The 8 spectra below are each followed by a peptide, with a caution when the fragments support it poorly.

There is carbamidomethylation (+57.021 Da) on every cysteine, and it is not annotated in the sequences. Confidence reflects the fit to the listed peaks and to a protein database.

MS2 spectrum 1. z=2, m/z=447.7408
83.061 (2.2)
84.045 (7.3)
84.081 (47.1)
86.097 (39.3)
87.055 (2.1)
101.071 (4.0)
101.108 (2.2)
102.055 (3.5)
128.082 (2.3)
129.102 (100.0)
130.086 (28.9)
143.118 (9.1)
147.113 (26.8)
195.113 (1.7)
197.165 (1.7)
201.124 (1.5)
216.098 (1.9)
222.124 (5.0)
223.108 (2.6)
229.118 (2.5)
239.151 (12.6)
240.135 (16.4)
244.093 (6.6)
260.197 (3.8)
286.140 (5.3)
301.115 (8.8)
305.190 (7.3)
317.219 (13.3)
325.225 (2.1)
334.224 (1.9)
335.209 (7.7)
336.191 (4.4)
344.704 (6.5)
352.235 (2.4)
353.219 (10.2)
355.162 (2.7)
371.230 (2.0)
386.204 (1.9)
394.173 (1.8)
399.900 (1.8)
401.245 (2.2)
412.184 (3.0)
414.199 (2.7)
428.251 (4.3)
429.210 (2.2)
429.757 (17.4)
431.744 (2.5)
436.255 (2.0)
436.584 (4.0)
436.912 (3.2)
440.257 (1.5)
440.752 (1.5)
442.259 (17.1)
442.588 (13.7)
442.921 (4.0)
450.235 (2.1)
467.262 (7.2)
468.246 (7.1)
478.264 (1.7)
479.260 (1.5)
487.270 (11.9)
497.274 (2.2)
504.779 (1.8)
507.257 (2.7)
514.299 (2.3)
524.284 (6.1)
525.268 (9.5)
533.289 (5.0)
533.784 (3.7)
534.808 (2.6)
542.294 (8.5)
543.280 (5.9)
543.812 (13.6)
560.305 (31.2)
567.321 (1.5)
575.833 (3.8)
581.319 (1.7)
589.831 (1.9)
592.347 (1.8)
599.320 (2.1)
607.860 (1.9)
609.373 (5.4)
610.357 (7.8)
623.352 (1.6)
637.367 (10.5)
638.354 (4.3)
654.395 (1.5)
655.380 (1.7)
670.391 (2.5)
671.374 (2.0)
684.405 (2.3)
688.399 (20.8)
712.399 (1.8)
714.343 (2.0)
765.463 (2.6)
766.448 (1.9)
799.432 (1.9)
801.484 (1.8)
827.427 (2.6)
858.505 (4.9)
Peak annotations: 147.113: y1, 560.305: y5, 688.399: y6, 344.704: y6²⁺, 129.102: y1-H2O, 130.086: y1-NH3, 428.251: y4-H2O, 542.294: y5-H2O, 670.391: y6-H2O, 671.374: y6-NH3, 336.191: y6-NH3²⁺, 543.280: b4-H2O, 414.199: internal-NIEG, 84.045: imm. E-H2O, 84.081: imm. K-NH3, 86.097: imm. L/I, 87.055: imm. N, 101.108: imm. K, 102.055: imm. E
ID: (ac)-YKNIEGK with an M+1 precursor
Match confidence: about even
Other possibilities: (ac)-YKNEIGK with an M+1 precursor (about even)
Two adjacent residues could be the other way round.

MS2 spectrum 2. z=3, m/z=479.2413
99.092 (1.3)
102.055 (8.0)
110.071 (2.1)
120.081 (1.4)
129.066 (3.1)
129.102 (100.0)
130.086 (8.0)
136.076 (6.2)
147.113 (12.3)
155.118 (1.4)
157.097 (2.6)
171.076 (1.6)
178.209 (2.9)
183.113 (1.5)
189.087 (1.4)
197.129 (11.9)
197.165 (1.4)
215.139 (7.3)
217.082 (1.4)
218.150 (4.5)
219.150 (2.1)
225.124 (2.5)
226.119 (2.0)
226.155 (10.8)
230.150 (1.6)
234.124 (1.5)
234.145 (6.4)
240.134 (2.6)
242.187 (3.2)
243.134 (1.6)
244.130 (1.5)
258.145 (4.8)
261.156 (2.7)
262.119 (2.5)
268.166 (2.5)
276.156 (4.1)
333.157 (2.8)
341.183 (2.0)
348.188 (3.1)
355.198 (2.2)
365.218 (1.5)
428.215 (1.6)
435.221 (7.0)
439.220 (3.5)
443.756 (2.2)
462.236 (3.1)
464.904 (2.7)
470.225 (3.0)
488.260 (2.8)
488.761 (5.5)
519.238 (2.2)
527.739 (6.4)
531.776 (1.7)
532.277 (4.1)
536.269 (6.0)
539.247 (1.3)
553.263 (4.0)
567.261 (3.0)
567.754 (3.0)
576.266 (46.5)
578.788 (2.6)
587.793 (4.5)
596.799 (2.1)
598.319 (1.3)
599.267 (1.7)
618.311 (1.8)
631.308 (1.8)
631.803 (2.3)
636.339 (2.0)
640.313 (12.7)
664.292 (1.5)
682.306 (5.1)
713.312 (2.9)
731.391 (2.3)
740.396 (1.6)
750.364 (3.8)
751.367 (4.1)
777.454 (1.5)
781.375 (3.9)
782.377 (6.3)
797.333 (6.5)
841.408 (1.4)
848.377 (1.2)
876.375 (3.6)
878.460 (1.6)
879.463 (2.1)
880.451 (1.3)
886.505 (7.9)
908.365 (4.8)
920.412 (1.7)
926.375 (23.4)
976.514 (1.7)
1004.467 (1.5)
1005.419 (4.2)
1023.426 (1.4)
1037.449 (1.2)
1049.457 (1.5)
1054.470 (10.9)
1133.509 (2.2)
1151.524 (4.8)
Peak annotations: 147.113: y1, 276.156: y2, 439.220: y3, 553.263: y4, 682.306: y5, 797.333: y6, 926.375: y7, 1054.470: y8, 527.739: y8²⁺, 1151.524: y9, 576.266: y9²⁺, 640.313: y10²⁺, 129.102: y1-H2O, 130.086: y1-NH3, 258.145: y2-H2O, 664.292: y5-H2O, 908.365: y7-H2O, 1037.449: y8-NH3, 1133.509: y9-H2O, 567.261: y9-H2O²⁺, 567.754: y9-NH3²⁺, 631.308: y10-H2O²⁺, 631.803: y10-NH3²⁺, 355.198: internal-PKE, 470.225: internal-PKED, 599.267: internal-PKEDE, 713.312: internal-PKEDEN, 102.055: imm. E, 136.076: imm. Y
ID: (ac)-IKPKEDENYEK with an M+1 precursor
Match confidence: almost certain
Modified residues: acetylation on the N-terminus
Formula: C63H99N15O23

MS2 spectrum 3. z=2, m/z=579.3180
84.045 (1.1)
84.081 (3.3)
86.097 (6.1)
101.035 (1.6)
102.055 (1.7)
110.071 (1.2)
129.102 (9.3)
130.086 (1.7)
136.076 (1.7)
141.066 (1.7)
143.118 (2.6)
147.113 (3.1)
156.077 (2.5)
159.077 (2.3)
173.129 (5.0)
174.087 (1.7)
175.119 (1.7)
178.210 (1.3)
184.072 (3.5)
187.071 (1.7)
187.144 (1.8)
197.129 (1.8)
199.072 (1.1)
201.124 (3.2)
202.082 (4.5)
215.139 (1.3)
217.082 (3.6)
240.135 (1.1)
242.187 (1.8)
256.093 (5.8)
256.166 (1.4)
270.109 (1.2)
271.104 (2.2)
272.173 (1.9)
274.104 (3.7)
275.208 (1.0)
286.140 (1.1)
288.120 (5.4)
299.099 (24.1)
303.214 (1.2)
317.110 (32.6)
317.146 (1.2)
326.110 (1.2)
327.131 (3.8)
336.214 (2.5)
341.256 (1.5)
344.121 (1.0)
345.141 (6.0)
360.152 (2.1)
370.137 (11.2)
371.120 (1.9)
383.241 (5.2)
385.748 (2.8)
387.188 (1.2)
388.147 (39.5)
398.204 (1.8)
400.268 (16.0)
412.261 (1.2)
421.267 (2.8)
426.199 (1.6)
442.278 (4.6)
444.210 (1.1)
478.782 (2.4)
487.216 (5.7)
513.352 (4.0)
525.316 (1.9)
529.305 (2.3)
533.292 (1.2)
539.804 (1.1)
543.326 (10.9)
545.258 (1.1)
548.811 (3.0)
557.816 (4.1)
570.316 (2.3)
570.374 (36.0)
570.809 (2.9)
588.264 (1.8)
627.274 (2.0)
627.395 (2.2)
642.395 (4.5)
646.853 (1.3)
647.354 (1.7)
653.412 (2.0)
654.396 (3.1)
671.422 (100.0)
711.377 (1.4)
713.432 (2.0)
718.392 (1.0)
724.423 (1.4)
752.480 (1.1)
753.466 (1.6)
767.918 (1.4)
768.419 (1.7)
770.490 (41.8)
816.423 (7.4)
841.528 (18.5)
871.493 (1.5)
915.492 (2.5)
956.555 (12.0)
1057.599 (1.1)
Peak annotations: 147.113: y1, 303.214: y2, 400.268: y3, 513.352: y4, 570.374: y5, 671.422: y6, 336.214: y6²⁺, 770.490: y7, 385.748: y7²⁺, 841.528: y8, 421.267: y8²⁺, 956.555: y9, 478.782: y9²⁺, 1057.599: y10, 529.305: y10²⁺, 129.102: y1-H2O, 130.086: y1-NH3, 383.241: y3-NH3, 653.412: y6-H2O, 654.396: y6-NH3, 752.480: y7-H2O, 753.466: y7-NH3, 412.261: y8-H2O²⁺, 288.120: a3, 141.066: internal-TG-H2O, 159.077: internal-TG, 173.129: internal-VT-CO, 187.071: internal-DA, 199.072: internal-TD-H2O, 201.124: internal-VT, 217.082: internal-TD, 286.140: internal-DAV, 387.188: internal-TDAV, 84.081: imm. K-NH3, 86.097: imm. L/I
ID: (ac)-GTDAVTGLPRK with an M+1 precursor
Match confidence: highly likely
Modified residues: acetylation on the N-terminus
Formula: C49H85N15O17

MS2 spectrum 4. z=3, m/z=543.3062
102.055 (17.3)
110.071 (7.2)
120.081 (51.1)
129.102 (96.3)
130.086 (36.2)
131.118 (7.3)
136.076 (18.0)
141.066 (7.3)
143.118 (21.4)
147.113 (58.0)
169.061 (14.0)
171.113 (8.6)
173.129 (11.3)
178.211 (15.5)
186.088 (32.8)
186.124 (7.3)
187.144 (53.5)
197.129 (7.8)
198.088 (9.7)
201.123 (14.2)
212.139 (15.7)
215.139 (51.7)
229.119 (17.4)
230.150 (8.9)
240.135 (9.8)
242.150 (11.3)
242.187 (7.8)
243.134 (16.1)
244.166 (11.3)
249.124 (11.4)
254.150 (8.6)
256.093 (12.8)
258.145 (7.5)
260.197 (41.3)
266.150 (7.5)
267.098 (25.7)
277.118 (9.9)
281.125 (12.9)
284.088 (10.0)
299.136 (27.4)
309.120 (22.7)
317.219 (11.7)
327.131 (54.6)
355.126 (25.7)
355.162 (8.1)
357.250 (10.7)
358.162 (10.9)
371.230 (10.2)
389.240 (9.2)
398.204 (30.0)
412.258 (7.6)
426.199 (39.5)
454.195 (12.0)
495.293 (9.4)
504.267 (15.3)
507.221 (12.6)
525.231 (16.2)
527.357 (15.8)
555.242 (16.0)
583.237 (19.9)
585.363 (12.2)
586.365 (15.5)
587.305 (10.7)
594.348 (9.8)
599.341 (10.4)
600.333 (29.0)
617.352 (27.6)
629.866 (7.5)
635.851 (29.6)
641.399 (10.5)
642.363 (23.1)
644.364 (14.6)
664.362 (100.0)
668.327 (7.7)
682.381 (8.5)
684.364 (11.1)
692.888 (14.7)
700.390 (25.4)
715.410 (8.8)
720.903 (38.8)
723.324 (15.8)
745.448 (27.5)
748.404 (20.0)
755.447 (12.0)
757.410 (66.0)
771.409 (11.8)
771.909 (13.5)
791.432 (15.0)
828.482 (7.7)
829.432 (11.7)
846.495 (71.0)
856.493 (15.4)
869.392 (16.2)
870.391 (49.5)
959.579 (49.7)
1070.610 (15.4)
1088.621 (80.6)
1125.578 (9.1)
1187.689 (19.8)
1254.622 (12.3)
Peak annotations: no ion series assigned
ID: unassigned

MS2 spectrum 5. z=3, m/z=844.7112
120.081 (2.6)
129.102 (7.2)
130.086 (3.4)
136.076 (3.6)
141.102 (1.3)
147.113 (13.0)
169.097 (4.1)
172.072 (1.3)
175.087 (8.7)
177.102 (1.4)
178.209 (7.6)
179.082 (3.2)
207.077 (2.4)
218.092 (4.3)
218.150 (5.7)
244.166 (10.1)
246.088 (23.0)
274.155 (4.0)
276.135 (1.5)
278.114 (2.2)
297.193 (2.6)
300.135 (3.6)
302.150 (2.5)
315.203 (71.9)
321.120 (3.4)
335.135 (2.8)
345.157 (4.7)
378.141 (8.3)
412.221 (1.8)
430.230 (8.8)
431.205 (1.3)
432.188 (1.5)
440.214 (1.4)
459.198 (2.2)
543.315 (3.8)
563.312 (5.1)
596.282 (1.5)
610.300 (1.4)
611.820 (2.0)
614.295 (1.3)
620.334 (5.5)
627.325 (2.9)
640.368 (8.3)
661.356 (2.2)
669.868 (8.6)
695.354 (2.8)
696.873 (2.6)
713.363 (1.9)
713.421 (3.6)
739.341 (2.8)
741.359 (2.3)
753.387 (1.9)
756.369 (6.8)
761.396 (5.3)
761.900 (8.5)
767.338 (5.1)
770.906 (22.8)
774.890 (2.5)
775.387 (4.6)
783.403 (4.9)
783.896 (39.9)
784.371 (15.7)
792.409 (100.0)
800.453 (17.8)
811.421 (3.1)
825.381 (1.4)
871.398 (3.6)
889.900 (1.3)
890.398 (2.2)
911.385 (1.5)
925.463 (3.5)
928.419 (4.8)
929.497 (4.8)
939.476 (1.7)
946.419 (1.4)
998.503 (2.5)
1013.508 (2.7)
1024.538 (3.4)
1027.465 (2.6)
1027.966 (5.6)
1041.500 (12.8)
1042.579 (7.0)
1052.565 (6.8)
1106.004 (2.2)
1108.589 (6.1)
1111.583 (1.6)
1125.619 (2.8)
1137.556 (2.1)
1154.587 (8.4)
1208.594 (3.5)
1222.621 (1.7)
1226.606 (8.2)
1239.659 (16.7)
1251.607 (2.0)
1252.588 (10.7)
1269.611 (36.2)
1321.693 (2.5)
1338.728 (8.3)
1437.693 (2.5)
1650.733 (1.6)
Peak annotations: no ion series assigned
ID: unknown

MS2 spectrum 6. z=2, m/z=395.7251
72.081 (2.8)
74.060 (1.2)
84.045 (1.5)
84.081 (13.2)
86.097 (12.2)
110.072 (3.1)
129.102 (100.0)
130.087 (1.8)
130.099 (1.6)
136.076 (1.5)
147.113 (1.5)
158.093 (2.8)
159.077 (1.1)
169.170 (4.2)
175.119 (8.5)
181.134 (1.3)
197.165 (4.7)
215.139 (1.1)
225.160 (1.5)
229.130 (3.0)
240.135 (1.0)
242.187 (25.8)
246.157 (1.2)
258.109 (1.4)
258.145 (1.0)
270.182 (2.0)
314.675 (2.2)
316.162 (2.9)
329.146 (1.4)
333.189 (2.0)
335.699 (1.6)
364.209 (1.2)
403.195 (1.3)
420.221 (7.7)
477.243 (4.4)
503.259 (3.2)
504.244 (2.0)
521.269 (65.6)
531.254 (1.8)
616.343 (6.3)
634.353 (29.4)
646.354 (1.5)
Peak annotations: 175.119: y1, 333.189: y3, 521.269: y5, 634.353: y6, 158.093: y1-NH3, 316.162: y3-NH3, 503.259: y5-H2O, 504.244: y5-NH3, 616.343: y6-H2O, 159.077: internal-TG, 74.060: imm. T, 86.097: imm. L/I
ID: (ac)-LLSTGTR with an M+1 precursor
Match confidence: highly likely
Modified residues: acetylation on the N-terminus
Formula: C33H60N10O12

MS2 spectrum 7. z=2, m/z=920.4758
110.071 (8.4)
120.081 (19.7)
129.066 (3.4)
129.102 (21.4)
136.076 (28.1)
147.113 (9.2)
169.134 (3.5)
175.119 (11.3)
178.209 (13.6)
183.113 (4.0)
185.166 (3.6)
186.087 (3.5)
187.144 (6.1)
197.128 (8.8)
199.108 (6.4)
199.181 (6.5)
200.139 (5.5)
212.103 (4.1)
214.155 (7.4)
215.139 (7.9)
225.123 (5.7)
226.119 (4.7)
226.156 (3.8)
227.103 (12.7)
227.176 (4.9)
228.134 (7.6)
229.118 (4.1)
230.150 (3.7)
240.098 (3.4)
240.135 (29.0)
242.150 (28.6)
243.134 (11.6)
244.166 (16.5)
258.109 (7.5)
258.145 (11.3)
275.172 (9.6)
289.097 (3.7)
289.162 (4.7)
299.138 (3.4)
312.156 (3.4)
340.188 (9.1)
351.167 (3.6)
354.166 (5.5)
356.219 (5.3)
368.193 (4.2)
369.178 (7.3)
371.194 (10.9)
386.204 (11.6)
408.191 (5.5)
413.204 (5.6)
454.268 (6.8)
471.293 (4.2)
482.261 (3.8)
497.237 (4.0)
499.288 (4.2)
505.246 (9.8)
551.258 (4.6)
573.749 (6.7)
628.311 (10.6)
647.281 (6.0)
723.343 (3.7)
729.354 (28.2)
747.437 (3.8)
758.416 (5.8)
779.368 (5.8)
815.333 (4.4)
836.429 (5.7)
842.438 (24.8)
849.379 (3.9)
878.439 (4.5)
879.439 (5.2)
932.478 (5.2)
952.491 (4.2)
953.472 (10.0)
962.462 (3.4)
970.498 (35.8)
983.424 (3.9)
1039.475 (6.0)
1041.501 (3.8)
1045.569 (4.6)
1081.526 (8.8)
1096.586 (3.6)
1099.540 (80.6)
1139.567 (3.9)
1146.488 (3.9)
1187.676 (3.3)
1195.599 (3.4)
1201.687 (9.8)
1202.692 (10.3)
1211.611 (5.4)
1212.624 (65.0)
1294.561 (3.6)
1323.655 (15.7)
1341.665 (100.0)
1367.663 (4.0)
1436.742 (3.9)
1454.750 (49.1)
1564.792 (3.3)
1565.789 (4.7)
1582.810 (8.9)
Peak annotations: no ion series assigned
ID: unassigned

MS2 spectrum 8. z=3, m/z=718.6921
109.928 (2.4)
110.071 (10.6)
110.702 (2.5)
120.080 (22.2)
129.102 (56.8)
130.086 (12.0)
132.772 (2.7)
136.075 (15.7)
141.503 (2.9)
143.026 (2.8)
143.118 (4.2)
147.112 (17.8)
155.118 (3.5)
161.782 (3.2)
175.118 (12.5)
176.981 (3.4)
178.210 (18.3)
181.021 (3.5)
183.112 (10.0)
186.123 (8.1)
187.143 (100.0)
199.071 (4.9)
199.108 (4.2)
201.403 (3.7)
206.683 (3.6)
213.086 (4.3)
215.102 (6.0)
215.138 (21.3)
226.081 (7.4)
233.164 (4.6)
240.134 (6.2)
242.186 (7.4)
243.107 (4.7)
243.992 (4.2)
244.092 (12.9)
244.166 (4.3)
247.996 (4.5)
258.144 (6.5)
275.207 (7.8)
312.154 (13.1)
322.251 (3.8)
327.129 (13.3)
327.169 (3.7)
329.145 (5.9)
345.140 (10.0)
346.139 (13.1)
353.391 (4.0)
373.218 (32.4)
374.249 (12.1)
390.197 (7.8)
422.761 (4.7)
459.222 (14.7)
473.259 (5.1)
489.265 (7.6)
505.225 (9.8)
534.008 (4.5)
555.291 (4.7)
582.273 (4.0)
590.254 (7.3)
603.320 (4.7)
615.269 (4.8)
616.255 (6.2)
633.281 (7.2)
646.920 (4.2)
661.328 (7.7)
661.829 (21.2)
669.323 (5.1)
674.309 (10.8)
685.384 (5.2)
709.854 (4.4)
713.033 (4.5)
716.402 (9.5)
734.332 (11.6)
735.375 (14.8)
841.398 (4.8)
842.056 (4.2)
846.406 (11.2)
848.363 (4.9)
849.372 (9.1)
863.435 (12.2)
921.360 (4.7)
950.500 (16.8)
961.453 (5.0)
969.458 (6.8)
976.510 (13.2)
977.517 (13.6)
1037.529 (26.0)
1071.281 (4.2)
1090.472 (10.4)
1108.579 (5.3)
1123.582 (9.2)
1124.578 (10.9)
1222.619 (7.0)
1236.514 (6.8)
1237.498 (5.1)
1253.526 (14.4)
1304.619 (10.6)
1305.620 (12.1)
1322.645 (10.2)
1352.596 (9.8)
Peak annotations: no ion series assigned
ID: unassigned

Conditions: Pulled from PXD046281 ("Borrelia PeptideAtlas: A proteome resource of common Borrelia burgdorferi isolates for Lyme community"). Sample: Borreliella burgdorferi.